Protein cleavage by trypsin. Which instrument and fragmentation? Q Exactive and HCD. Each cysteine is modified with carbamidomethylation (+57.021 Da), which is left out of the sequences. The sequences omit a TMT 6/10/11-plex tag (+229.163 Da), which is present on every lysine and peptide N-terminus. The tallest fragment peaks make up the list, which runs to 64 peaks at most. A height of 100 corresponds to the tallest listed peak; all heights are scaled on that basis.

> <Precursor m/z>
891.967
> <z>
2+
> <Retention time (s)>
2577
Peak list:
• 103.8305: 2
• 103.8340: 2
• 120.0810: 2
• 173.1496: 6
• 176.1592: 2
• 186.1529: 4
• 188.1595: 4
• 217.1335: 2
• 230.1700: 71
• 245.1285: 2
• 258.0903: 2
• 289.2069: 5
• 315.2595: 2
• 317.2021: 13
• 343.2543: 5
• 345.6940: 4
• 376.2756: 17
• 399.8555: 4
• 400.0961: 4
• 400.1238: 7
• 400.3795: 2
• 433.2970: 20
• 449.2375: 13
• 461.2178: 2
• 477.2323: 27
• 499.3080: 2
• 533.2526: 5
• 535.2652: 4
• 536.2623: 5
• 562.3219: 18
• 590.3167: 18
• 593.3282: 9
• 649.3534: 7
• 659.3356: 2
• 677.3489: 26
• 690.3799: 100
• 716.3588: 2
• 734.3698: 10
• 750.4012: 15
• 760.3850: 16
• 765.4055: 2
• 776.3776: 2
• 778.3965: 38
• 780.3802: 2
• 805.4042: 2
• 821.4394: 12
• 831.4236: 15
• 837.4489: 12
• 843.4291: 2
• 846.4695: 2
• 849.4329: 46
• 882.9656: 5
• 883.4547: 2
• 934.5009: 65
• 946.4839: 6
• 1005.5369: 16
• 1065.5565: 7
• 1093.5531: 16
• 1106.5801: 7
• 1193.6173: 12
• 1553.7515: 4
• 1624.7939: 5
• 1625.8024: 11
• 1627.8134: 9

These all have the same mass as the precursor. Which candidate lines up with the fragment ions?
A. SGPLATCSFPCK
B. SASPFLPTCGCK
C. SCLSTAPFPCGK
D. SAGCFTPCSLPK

C. Looking at matched b and y ions, we get 2 for A, 3 for B, 17 for C and 2 for D.

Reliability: 99%
Explained peaks: 376.2756 y1 +K | 433.2970 y2 +G | 593.3282 y3 +C | 690.3799 y4 +P | 837.4489 y5 +F | 934.5009 y6 +P | 1005.5369 y7 +A | 1106.5801 y8 +T | 1193.6173 y9 +S | 317.2021 b1 +S | 477.2323 b2 +C | 590.3167 b3 +L | 677.3489 b4 +S | 778.3965 b5 +T | 849.4329 b6 +A | 946.4839 b7 +P | 1093.5531 b8 +F | 659.3356 b4-H2O | 760.3850 b5-H2O | 831.4236 b6-H2O | 289.2069 a1 | 449.2375 a2 | 562.3219 a3 | 649.3534 a4 | 750.4012 a5 | 821.4394 a6 | 1065.5565 a8 | 882.9656 p-H2O²⁺ | 883.4547 p-NH3²⁺ | 217.1335 int(PF-CO) | 245.1285 int(PF) | 258.0903 int(PC) | 120.0810 immonium F | 230.1700 cleaved tag